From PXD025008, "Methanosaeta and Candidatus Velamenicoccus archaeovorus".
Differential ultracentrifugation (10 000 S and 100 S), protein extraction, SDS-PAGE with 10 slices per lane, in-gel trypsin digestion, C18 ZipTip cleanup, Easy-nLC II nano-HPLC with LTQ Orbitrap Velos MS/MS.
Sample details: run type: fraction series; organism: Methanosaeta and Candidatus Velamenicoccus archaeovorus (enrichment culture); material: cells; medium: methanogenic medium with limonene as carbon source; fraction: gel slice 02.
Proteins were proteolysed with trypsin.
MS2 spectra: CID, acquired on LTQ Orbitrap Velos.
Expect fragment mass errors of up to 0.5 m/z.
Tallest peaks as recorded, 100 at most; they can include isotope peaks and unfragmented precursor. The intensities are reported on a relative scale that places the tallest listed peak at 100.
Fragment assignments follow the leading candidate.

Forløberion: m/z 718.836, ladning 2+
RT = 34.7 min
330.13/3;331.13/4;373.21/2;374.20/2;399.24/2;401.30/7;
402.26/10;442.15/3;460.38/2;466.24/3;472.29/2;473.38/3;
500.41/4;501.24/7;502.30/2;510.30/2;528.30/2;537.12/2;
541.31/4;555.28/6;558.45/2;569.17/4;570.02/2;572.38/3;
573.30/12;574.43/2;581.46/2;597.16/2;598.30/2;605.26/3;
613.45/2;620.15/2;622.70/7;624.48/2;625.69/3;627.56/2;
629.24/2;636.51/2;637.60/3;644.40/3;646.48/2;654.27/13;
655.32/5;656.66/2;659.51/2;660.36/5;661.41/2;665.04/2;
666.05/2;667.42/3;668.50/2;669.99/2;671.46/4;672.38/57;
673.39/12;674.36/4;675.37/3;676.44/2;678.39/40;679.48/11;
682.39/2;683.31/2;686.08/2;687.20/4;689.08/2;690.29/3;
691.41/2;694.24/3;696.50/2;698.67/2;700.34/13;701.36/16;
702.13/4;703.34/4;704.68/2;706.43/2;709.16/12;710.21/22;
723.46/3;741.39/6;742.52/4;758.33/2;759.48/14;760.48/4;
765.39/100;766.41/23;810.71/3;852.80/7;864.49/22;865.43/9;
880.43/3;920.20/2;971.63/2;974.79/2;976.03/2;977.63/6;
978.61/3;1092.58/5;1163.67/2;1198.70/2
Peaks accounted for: {"442.15": "b5-H2O", "466.24": "y3", "555.28": "b6-H2O", "573.30": "b6", "574.43": "b6 M+1", "644.40": "a7", "654.27": "b7-H2O", "655.32": "b7-H2O M+1", "660.36": "y5-H2O", "672.38": "b7", "673.39": "b7 M+1", "678.39": "y5", "679.48": "y5 M+1", "710.21": "p-H2O^2", "741.39": "b8-H2O", "759.48": "b8", "760.48": "b8 M+1", "765.39": "y6", "766.41": "y6 M+1", "864.49": "y7", "865.43": "y7 M+1", "977.63": "y8", "978.61": "y8 M+1", "1092.58": "y9", "1163.67": "y10"}
Potential peptides:
1. GSEADLVSPDYQR, probability 99%
Mods: none | Calculated monoisotopic mass: 1435.6579 Da | Bond coverage: 7 of 12 | Precursor neutral mass: 1435.657 Da | Order taken from the database: G1-E3, P9-D10, Y11-R13